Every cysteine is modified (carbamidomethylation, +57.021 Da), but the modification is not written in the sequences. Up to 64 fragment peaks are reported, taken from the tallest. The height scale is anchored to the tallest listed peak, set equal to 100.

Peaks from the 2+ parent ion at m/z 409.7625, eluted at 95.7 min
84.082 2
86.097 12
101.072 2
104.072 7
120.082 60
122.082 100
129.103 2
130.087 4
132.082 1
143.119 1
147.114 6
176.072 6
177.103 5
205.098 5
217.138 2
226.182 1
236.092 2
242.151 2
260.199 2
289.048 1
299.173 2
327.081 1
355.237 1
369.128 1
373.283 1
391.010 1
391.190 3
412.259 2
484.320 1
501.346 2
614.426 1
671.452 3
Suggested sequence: FGLQLIK (very likely) or FGIQLLK (long shot)
Mods: none; Chemical formula: C40H67N9O9; Theoretical neutral mass: 817.5062 Da; Precursor error: +5.2 ppm; Cleavages seen: 6 of 6; Order not shown by the fragments: none
Peak assignments (first sequence):
84.082,imm(K-NH3)
86.097,imm(L/I)
101.072,imm(Q)
120.082,imm(F)
129.103,y1-H2O+
130.087,y1-NH3+
147.114,y1+
177.103,a2+
205.098,b2+
242.151,int(LQ)
260.199,y2+
299.173,int(GLQ)
355.237,int(LQL)
373.283,y3+
412.259,int(GLQL)
484.320,y4-NH3+
501.346,y4+
614.426,y5+
671.452,y6+

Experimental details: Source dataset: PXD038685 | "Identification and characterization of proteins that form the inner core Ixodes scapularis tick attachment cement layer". The study covers Ixodes scapularis and Oryctolagus cuniculus. Sample details: extract: urea protein extract, trypsin digest. The digestion used trypsin. The experiment used Q Exactive HF as its mass spectrometer.